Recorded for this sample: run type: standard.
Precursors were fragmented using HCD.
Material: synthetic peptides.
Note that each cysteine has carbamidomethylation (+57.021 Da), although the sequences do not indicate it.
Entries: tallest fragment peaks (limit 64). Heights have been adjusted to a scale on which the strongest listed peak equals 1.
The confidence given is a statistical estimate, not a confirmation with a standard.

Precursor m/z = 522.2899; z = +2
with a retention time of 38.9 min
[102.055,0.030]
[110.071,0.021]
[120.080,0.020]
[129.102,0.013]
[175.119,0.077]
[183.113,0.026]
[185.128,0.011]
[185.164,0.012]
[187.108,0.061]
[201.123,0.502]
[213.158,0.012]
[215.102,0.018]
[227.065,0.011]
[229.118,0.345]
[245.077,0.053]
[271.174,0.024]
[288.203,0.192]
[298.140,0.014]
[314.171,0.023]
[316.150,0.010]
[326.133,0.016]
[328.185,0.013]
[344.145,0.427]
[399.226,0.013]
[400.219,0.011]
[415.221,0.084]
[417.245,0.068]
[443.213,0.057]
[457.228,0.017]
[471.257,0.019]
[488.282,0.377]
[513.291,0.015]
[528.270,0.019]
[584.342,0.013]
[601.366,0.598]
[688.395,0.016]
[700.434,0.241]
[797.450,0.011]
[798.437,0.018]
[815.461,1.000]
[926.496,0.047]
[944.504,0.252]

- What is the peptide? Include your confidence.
  VEDVIAELR
Conf.: 99%

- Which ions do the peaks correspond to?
  815.461 y7, 601.366 y5, 201.123 a2, 344.145 b3, 488.282 y4, 229.118 b2, 944.504 y8, 700.434 y6, 288.203 y2, 415.221 a4, 175.119 y1, 417.245 y3, 187.108 internal DV-CO, 443.213 b4, 245.077 internal ED, 926.496 y8-H2O, 102.055 Imm-E, 271.174 y2-NH3, 314.171 internal IAE, 471.257 y4-NH3, 798.437 y7-NH3, 215.102 internal DV, 457.228 internal EDVI, 326.133 b3-H2O, 328.185 internal DVI, 399.226 y7-H2O 2+, 584.342 y5-NH3, 213.158 internal VI, 185.164 internal VI-CO, 797.450 y7-H2O, 227.065 internal ED-H2O, 400.219 y3-NH3, 185.128 internal IA, 316.150 a3

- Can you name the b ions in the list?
  b2, b3 and b4.

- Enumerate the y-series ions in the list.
  y1, y2, y3, y4, y5, y6, y7 and y8.